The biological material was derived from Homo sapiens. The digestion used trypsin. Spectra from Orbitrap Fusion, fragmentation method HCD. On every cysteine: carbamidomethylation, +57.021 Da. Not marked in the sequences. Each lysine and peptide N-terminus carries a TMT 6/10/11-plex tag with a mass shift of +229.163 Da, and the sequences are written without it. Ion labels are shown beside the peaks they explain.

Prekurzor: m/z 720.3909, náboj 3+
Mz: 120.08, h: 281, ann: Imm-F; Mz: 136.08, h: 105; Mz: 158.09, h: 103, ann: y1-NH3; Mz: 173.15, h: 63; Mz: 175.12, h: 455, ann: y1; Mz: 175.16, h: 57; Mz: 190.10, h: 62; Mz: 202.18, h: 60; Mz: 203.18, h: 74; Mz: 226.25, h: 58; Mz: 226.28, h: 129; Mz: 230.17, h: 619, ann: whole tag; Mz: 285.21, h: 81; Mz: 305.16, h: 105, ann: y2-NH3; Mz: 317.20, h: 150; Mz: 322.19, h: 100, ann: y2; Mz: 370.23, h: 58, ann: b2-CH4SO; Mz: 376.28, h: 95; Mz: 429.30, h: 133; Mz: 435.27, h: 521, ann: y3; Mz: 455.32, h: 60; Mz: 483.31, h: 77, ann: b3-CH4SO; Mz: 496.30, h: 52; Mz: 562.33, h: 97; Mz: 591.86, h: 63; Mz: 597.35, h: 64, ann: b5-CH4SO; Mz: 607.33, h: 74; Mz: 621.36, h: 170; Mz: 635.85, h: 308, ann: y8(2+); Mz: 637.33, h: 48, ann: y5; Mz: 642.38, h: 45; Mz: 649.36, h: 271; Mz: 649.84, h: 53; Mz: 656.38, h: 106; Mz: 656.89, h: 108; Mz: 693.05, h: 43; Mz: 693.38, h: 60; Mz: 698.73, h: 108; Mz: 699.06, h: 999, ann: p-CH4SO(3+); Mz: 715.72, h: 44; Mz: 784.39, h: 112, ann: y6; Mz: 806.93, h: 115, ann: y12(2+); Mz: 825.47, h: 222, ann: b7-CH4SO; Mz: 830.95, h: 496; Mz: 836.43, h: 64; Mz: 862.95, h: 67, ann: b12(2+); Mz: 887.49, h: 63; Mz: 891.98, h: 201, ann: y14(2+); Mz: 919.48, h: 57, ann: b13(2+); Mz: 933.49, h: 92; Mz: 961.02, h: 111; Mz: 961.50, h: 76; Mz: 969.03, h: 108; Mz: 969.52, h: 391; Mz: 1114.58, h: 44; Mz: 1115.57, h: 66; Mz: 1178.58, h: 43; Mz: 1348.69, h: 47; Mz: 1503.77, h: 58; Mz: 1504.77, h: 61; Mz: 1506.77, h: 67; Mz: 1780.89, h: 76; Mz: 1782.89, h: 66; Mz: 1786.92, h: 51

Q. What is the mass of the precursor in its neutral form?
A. Using (m/z − 1.00728) × 3, the mass is 2158.151 Da.

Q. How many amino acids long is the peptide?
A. Its length is 15 residues.

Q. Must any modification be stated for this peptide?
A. Yes, list oxidation on M1.

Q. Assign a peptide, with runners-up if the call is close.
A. M[+15.9949]GIGGLDKEFSDIFR, very strong

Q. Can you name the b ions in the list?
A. b12 and b13.

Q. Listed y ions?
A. y1, y2, y3, y5, y6, y8, y12 and y14.

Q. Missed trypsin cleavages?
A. Yes, 1: after K8.